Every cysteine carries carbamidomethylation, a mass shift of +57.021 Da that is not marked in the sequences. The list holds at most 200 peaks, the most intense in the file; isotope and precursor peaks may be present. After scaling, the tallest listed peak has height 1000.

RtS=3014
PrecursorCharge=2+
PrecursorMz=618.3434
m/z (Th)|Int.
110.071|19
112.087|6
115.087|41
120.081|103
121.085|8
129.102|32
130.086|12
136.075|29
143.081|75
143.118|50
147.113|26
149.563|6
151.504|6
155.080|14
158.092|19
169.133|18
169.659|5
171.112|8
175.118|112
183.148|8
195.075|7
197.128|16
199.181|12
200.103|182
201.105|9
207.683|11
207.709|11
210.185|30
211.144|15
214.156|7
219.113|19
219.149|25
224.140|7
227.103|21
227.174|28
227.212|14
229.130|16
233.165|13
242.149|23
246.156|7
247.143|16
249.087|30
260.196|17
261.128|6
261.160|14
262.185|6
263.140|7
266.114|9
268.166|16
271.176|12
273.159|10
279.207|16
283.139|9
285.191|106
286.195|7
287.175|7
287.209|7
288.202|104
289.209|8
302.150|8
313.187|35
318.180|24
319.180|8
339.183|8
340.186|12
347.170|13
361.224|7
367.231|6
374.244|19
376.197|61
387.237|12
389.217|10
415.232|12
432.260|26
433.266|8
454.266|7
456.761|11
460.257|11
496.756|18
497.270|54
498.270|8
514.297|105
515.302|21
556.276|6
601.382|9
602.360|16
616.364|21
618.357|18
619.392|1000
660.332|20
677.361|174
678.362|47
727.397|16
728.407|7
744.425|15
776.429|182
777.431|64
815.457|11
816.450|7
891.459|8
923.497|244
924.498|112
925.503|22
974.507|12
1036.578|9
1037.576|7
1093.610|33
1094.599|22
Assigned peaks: y1 +R = 175.118, y2 +L = 288.202, y4 +PE = 514.297, y5 +Y = 677.361, y5 2+ = 339.183, y6 +V = 776.429, y7 +F = 923.497, y8 +L = 1036.578, y9 +G = 1093.610, b2 +AA = 143.081, b3 +G = 200.103, b4 +L = 313.187, b5 +F = 460.257, y1-NH3 = 158.092, y2-NH3 = 271.176, y4-NH3 = 497.270, y5-NH3 = 660.332, a2 = 115.087, a4 = 285.191, a5 = 432.260, internal GL-CO = 143.118, internal GL = 171.112, internal FV-CO = 219.149, internal PE = 227.103, internal LF-CO = 233.165, internal AGL = 242.149, internal FV = 247.143, internal LF = 261.160, internal VY = 263.140, internal GLF = 318.180, internal PEL = 340.186, internal AGLF = 389.217, imm. R-NH3 = 112.087, imm. F = 120.081, imm. Y = 136.075, imm. F isotope = 121.085, b3 isotope = 201.105, a4 isotope = 286.195, y2 isotope = 289.209, internal GLF isotope = 319.180, a5 isotope = 433.266, y4-NH3 isotope = 498.270, y4 isotope = 515.302, y5 isotope = 678.362, y6 isotope = 777.431, y7 isotope = 924.498, y7 2nd isotope = 925.503, y8 isotope = 1037.576
Hits:
  AAGLFVYPELR | 99%
Modified residues: none; Elemental formula: C59H90N14O15; Monoisotopic mass: 1234.6710 Da; Explained intensity: 55%; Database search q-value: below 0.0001

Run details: Digest: trypsin. Setup: Q Exactive, HCD.